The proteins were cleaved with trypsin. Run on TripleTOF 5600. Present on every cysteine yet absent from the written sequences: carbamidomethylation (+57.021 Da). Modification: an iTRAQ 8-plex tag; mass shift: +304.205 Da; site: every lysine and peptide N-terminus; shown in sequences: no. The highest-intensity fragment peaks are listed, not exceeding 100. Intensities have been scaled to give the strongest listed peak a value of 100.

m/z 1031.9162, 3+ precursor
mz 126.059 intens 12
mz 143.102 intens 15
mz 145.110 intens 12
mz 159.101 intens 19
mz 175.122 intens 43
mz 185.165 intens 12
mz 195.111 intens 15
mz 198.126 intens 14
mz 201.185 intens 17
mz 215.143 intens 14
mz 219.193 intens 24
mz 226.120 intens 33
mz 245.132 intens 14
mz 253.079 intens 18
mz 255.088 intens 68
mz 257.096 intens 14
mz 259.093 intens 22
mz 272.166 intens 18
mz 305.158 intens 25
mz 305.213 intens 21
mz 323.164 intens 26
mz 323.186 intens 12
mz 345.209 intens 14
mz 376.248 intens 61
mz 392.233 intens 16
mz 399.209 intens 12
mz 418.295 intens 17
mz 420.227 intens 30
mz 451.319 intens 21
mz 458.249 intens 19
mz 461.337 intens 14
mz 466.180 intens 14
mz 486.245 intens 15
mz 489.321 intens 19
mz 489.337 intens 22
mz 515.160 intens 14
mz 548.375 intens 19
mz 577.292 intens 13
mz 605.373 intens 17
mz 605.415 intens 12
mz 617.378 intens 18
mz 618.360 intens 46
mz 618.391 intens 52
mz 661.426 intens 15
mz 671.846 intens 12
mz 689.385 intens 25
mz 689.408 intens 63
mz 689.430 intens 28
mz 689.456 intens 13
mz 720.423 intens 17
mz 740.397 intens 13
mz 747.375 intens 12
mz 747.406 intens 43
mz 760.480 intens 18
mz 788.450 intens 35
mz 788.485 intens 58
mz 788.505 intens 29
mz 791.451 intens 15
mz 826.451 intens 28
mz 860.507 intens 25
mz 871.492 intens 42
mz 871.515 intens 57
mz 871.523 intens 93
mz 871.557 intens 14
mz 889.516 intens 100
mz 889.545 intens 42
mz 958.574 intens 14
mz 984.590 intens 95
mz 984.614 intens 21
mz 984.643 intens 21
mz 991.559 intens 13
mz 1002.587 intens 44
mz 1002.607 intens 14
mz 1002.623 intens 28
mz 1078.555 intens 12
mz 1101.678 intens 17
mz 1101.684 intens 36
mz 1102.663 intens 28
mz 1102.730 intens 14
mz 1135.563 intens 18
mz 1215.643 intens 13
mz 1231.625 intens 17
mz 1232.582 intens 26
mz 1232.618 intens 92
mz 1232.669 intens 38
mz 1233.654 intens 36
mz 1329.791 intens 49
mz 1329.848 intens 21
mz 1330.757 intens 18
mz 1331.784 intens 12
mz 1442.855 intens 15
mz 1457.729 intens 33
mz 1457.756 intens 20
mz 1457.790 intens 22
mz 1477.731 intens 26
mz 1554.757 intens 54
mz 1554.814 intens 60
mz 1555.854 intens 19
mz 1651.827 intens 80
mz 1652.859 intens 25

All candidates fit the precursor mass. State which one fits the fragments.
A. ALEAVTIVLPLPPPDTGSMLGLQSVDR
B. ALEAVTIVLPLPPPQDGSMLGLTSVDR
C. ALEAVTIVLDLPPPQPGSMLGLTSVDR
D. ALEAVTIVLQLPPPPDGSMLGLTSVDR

C, sequence ALEAVTIVLDLPPPQPGSMLGLTSVDR.

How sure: 99%
Fragment ions:
195.111	y3(2+)
305.213	tag ion
376.248	b1
461.337	a2
489.337	b2
577.292	y5
671.846	y13-18(2+)
689.408	b4
747.406	y7
760.480	a5
788.485	b5
871.523	b6-18
889.516	b6
984.614	b7-18
1002.607	b7
1078.555	y10
1101.684	b8
1135.563	y11
1232.618	y12
1329.791	b10
1442.855	b11
1457.729	y14
1554.814	y15
1651.827	y16